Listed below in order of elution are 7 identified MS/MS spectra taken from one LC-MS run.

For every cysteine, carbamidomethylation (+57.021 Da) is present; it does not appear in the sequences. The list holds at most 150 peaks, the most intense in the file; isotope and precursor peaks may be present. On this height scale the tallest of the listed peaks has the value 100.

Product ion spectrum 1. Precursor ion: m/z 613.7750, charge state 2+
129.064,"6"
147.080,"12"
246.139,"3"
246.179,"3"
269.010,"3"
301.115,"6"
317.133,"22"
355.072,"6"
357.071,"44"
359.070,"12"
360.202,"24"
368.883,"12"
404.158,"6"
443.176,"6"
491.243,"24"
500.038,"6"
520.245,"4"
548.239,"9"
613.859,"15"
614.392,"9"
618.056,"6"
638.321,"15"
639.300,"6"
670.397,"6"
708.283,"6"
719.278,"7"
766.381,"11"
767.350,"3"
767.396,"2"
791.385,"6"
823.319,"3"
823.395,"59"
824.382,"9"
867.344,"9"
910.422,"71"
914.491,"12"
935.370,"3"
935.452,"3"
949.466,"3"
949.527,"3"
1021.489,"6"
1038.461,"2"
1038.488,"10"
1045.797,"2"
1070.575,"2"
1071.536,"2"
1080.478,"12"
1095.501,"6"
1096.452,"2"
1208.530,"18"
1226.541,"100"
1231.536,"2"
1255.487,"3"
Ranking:
1) MGQSGQFMGRQ, 99%
PTMs: none
Matched intensity: 46%
Explained peaks:
147.080,y1
360.202,y3
491.243,y4
638.321,y5
766.381,y6
823.395,y7
910.422,y8
1038.488,y9
1095.501,y10
317.133,b3
404.158,b4
867.344,b8
1080.478,b10
443.176,b5-H2O
719.278,b7-NH3

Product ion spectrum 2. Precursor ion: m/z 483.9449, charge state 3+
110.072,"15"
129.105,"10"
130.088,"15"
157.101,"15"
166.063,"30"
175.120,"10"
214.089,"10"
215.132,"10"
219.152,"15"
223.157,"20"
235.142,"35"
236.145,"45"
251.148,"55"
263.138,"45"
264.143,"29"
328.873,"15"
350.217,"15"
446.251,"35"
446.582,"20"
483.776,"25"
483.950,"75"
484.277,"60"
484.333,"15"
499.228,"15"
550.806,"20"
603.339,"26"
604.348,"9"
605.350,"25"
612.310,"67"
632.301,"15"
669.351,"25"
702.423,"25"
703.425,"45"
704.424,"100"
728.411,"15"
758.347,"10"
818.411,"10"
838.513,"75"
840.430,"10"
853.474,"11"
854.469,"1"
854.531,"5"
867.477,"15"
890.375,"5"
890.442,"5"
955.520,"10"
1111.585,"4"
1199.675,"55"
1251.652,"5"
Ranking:
1) IHVFDVRPLPEK, 90%
PTMs: none
Matched intensity: 34%
Explained peaks:
838.513,y7
550.806,y9++
1199.675,y10
446.251,y11+++
251.148,b2
350.217,b3
612.310,b5
867.477,b7
130.088,y1-NH3
223.157,a2
499.228,internal HVFD
110.072,imm H
446.582,y11+++ M+1

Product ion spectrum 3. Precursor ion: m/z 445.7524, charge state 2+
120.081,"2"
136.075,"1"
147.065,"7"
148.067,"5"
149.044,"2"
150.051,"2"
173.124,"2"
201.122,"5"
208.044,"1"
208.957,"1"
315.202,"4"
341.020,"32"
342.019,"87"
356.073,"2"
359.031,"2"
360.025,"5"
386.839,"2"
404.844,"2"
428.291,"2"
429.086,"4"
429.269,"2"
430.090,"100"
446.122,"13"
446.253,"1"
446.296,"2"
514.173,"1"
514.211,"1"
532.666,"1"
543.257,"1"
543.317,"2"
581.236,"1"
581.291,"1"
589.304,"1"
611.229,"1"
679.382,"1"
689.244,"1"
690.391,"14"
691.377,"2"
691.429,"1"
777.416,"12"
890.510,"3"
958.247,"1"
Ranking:
1) ISFDIPAK, 90%
PTMs: none
Matched intensity: 12%
Explained peaks:
315.202,y3
428.291,y4
543.317,y5
690.391,y6
777.416,y7
201.122,b2
120.081,imm F

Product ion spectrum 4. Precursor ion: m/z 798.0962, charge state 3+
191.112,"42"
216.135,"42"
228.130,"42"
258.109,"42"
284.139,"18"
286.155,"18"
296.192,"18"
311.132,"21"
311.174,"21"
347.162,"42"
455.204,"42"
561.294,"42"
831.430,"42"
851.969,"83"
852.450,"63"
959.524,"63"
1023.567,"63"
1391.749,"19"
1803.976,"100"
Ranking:
1) AFQELTPTIATFIKDENINVK, 90%
PTMs: none
Matched intensity: 50%
Explained peaks:
831.430,y7
959.524,y8
1391.749,y12
851.969,y15++
1803.976,y16
1023.567,y18++
258.109,internal QE

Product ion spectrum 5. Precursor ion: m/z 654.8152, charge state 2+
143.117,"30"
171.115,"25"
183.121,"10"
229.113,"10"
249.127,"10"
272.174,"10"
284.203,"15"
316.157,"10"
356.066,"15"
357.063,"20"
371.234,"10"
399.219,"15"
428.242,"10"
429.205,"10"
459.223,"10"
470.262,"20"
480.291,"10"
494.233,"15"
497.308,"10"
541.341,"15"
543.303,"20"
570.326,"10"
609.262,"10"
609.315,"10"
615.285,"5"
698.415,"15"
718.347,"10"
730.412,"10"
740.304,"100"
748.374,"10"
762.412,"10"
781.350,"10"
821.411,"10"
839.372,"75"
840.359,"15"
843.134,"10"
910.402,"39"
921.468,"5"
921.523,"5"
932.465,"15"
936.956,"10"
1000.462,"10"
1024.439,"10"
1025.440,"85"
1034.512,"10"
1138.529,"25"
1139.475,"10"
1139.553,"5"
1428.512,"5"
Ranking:
1) GILDAVMDDFGR, 99%
PTMs: none
Matched intensity: 52%
Explained peaks:
494.233,y4
609.262,y5
740.304,y6
839.372,y7
910.402,y8
1025.440,y9
1138.529,y10
171.115,b2
399.219,b4
470.262,b5
143.117,a2

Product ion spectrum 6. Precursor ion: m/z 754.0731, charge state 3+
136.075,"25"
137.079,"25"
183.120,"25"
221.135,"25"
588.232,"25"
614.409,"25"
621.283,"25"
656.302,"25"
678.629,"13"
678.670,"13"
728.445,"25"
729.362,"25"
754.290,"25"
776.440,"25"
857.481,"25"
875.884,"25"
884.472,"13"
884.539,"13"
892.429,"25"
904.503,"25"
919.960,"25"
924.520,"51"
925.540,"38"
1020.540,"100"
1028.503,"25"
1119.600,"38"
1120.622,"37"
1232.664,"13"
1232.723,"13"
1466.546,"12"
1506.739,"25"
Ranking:
1) ALDLGACEVVIVYENLNIVR, 90%
PTMs: only the fixed ones
Matched intensity: 33%
Explained peaks:
614.409,y5
728.445,y6
857.481,y7
1020.540,y8
1119.600,y9
1232.723,y10
1028.503,b10
136.075,imm Y

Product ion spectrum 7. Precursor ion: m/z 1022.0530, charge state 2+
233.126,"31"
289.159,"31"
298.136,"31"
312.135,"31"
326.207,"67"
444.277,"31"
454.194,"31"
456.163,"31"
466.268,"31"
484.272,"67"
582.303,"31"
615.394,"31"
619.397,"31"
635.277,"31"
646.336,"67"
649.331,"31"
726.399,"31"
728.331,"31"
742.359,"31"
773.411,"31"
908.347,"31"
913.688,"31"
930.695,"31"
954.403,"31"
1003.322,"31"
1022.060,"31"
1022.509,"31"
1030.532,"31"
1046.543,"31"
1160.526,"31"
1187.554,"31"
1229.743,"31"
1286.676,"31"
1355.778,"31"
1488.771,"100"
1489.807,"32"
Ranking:
1) (+42.01)-ALVSAAPYLALLGDSDPSLK, 90%
PTMs: acetylation on the N-terminus
Matched intensity: 28%
Explained peaks:
444.277,y4
646.336,y6
1488.771,y14
326.207,b3
484.272,b5
466.268,b5-H2O

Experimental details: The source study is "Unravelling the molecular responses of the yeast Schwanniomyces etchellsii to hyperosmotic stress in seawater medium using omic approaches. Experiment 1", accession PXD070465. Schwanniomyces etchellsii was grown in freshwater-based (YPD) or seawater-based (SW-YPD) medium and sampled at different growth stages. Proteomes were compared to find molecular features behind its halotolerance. For digestion, trypsin was used. MS instrument: TripleTOF 6600+.